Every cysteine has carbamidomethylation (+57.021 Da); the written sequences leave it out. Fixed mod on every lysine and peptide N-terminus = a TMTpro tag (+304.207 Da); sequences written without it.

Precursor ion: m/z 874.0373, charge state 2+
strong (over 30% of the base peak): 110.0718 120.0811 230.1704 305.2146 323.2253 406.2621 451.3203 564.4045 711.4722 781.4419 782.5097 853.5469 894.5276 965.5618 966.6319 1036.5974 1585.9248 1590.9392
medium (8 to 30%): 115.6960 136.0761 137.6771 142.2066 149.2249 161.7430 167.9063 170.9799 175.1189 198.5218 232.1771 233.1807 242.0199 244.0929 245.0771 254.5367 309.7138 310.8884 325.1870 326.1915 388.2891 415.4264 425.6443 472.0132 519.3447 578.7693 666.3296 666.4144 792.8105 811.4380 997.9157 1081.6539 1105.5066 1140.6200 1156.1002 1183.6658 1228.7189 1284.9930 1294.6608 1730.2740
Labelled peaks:
451.32 y1
564.40 y2
711.47 y3
782.51 y4
853.55 y5
966.63 y6
1081.65 y7
1228.72 y8
406.26 b1
519.34 b2
666.41 b3
781.44 b4
894.53 b5
965.56 b6
1036.60 b7
1183.67 b8
120.08 imm F
305.21 cleaved tag
Ranked matches:
1. TLFDLAAFLK	confident, 99%
Mods: only the fixed ones
Error: +1.3 ppm
Share of listed intensity explained: 49%
Cleavages seen: 9 of 9
Species: Python bivittatus
Precursor neutral mass: 1746.060 Da
Order not shown by the fragments: none

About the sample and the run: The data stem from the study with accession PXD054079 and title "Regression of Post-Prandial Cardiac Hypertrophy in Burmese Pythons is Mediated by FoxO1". organism=Python bivittatus. Sample details: material: heart ventricle tissue; mixed: pooled feeding timepoints (TMT multiplex). The sample was digested using trypsin. Recorded on Q Exactive HF-X. Note that fragments of known charge are reported as if singly charged.